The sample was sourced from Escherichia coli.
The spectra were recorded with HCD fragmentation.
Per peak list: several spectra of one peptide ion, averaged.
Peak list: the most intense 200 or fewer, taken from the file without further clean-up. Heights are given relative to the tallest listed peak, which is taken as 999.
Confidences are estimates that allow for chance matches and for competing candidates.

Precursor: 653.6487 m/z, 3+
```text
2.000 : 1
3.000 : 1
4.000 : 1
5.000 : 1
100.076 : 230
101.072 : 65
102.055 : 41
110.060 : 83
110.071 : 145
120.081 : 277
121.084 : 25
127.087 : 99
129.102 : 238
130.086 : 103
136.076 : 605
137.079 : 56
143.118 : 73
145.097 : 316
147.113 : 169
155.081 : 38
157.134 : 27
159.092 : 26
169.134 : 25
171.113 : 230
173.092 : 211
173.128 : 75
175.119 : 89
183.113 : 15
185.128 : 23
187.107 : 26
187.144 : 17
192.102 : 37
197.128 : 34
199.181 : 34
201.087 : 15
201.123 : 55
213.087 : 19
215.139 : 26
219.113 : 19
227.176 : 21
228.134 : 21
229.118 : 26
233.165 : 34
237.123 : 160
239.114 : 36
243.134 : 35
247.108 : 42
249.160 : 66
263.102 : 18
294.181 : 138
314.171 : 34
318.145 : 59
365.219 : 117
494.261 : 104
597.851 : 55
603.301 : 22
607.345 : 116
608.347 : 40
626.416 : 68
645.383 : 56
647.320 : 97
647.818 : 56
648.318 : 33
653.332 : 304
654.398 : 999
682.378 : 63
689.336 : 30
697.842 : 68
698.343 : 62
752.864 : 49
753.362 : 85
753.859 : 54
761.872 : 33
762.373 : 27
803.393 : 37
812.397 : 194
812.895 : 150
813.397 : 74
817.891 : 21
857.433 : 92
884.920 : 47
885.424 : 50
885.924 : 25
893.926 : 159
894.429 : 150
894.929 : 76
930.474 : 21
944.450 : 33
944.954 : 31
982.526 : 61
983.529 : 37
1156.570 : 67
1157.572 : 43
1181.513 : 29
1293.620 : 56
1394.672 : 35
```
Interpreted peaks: imm(Q) 101.072, imm(E) 102.055, imm(H) 110.071, imm(F) 120.081, imm(F) 13C 121.084, y1-H2O 129.102, y1-NH3 130.086, imm(Y) 136.076, imm(Y) 13C 137.079, a2 145.097, y1 147.113, b2-H2O 155.081, b2 173.092, y3++ 183.113, int(II-CO) 199.181, int(EA) 201.087, int(IE-CO) 215.139, int(AF) 219.113, int(II) 227.176, int(TH) 239.114, int(IE) 243.134, int(DF) 263.102, y2 294.181, int(IEA) 314.171, b3-H2O 318.145, y3 365.219, y4 494.261, y5 607.345, y5 13C 608.347, y10++ 647.320, y10++ 13C 647.818, y10++ 13C2 648.318, y11++ 697.842, y11++ 13C 698.343, y12-H2O++ 752.864, y12-NH3++ 753.362, y12-NH3++ 13C 753.859, y12++ 761.872, y12++ 13C 762.373, y13++ 812.397, y13++ 13C 812.895, y13++ 13C2 813.397, y14-H2O++ 884.920, y14-H2O++ 13C 885.424, y14-H2O++ 13C2 885.924, y14++ 893.926, y14++ 13C 894.429, y14++ 13C2 894.929, y15++ 944.450, y15++ 13C 944.954, y8 982.526, y8 13C 983.529, y9 1156.570, y9 13C 1157.572, y10 1293.620, y11 1394.672
Interpretation: ATYTQTHM(carb)DFIIEAFK - near certain, 99%
Modifications: carbamylation on M8
Chemical formula: C89H131N21O27S
Explained intensity: 60%
Taxon: Escherichia coli